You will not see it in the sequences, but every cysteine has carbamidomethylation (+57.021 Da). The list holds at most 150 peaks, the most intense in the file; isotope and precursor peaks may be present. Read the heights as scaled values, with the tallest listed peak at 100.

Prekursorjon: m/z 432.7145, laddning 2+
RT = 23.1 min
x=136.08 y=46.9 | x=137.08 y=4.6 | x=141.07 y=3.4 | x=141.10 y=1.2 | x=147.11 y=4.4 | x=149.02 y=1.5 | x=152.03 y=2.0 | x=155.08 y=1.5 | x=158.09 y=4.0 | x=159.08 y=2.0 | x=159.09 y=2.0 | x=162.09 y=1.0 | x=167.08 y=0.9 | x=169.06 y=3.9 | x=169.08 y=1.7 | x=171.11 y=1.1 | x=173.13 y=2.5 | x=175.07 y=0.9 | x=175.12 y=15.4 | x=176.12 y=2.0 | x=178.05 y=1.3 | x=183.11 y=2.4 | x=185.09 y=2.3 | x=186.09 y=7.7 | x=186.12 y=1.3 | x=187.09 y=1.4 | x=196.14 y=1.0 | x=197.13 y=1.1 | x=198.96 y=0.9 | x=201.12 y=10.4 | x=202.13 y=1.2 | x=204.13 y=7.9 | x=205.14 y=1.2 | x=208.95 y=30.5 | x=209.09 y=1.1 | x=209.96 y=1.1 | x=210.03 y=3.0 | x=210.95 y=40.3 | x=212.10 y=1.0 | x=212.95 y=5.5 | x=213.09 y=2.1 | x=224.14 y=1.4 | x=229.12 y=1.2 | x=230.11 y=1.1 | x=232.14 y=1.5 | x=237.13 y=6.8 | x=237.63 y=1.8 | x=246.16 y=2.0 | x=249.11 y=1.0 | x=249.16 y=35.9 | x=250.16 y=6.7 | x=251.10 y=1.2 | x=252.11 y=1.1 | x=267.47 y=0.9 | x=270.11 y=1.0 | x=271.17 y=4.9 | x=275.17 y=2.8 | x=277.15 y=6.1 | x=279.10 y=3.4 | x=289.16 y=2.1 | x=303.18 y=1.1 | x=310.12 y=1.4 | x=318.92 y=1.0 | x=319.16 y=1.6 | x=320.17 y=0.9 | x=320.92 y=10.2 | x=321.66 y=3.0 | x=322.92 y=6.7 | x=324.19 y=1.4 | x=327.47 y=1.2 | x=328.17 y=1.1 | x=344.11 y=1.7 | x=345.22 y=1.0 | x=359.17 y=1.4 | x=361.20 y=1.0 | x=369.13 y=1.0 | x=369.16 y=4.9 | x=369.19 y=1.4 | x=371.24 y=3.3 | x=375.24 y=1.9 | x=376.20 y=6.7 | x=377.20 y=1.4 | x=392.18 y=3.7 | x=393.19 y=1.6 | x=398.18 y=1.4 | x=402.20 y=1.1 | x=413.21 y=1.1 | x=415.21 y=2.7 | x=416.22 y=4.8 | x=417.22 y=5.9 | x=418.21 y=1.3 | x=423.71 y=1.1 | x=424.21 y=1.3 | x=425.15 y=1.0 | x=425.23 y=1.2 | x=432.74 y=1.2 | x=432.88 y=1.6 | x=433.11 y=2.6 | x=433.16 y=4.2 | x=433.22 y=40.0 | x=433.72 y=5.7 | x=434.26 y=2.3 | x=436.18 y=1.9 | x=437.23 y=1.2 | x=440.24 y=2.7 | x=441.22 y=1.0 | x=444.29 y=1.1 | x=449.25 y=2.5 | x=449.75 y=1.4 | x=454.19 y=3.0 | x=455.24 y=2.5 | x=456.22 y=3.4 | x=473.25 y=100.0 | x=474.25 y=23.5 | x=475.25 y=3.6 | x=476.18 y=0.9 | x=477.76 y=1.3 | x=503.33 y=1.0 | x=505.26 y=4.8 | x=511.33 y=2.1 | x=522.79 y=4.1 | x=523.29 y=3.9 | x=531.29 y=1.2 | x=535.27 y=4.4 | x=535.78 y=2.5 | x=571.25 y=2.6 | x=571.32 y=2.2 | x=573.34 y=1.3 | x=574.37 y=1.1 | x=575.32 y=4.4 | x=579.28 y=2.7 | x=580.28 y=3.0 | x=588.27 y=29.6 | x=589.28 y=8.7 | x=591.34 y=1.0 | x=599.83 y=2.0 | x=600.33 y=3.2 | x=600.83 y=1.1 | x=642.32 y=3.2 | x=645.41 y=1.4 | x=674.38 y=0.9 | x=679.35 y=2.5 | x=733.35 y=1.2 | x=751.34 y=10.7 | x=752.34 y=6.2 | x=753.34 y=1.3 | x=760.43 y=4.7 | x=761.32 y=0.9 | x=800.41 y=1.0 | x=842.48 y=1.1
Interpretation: LYDPSGGR, 0.99
Modifications: none
Bonds covered: 7 of 7
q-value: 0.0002
Source protein: Uncharacterized protein (CHLRE_16g692300v5, A0A2K3CSH8)
Location: 411-418
Organism: Chlamydomonas reinhardtii
Residues whose order the peaks leave open: none
Peak annotations: Imm-Y = 136.08; Imm-Y isotope = 137.08; y1-NH3+ = 158.09; internal PS-H2O = 167.08; y1+ = 175.12; y1+ isotope = 176.12; internal PS = 185.09; internal DP = 213.09; y2+ = 232.14; y5++ = 237.13; y5++ isotope = 237.63; a2+ = 249.16; a2+ isotope = 250.16; internal YD-CO = 251.10; b2+ = 277.15; internal YD = 279.10; y3+ = 289.16; y4-NH3+ = 359.17; y4+ = 376.20; y4+ isotope = 377.20; b3+ = 392.18; b3+ isotope = 393.19; precursor-H2O++ = 423.71; y5-H2O+ = 455.24; y5-NH3+ = 456.22; y5+ = 473.25; y5+ isotope = 474.25; y5+ 2nd isotope = 475.25; y6-NH3+ = 571.25; y6+ = 588.27; y6+ isotope = 589.28; y7+ = 751.34; y7+ isotope = 752.34; y7+ 2nd isotope = 753.34

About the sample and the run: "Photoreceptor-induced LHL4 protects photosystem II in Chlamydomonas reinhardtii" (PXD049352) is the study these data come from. The analysed material came from Chlamydomonas reinhardtii. Digestion enzyme: trypsin. The data come from Orbitrap Exploris 480.